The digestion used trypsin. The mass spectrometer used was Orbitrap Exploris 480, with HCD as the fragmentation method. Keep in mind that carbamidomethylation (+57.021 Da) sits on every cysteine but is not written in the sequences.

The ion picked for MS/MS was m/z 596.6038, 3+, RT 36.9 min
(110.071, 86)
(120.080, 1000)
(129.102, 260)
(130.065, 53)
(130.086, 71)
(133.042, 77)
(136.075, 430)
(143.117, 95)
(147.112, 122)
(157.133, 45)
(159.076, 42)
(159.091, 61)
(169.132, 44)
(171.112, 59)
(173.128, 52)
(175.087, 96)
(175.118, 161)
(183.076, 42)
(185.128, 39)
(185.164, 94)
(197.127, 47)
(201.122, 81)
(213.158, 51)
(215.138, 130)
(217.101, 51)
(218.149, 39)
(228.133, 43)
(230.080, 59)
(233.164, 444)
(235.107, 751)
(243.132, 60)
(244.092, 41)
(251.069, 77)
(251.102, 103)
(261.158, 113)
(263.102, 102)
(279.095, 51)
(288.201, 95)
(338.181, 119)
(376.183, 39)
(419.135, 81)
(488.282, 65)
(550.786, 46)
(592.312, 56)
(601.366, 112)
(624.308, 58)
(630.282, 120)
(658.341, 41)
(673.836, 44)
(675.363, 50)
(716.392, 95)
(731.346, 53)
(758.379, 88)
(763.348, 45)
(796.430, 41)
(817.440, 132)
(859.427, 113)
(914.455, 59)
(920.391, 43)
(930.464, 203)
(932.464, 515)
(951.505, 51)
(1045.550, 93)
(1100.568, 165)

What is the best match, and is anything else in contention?
* DFDYM[Oxidation]GLATKYEYR | very high

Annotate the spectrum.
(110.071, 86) [n/a]
(120.080, 1000) [imm. F]
(129.102, 260) [n/a]
(130.065, 53) [n/a]
(130.086, 71) [n/a]
(133.042, 77) [n/a]
(136.075, 430) [imm. Y]
(143.117, 95) [GL-CO internal]
(147.112, 122) [n/a]
(157.133, 45) [LA-CO internal]
(159.076, 42) [n/a]
(159.091, 61) [n/a]
(169.132, 44) [n/a]
(171.112, 59) [GL internal]
(173.128, 52) [n/a]
(175.087, 96) [n/a]
(175.118, 161) [y1]
(183.076, 42) [n/a]
(185.128, 39) [LA internal]
(185.164, 94) [n/a]
(197.127, 47) [n/a]
(201.122, 81) [n/a]
(213.158, 51) [n/a]
(215.138, 130) [n/a]
(217.101, 51) [n/a]
(218.149, 39) [n/a]
(228.133, 43) [n/a]
(230.080, 59) [n/a]
(233.164, 444) [n/a]
(235.107, 751) [a2]
(243.132, 60) [n/a]
(244.092, 41) [n/a]
(251.069, 77) [n/a]
(251.102, 103) [DY-CO internal]
(261.158, 113) [n/a]
(263.102, 102) [b2]
(279.095, 51) [DY internal]
(288.201, 95) [n/a]
(338.181, 119) [y2]
(376.183, 39) [n/a]
(419.135, 81) [n/a]
(488.282, 65) [n/a]
(550.786, 46) [y9^2]
(592.312, 56) [n/a]
(601.366, 112) [n/a]
(624.308, 58) [y10^2]
(630.282, 120) [y4]
(658.341, 41) [n/a]
(673.836, 44) [n/a]
(675.363, 50) [n/a]
(716.392, 95) [n/a]
(731.346, 53) [y12-CH4SO^2]
(758.379, 88) [y5]
(763.348, 45) [y12^2]
(796.430, 41) [n/a]
(817.440, 132) [n/a]
(859.427, 113) [y6]
(914.455, 59) [n/a]
(920.391, 43) [n/a]
(930.464, 203) [y7]
(932.464, 515) [n/a]
(951.505, 51) [n/a]
(1045.550, 93) [n/a]
(1100.568, 165) [y9]

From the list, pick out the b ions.
b2.

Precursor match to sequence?
The error is +1.3 ppm, given a calculated m/z of 596.6030.

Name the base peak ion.
It is imm. F at m/z 120.080: the immonium ion of phenylalanine.

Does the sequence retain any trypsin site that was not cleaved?
1 altogether: after K10.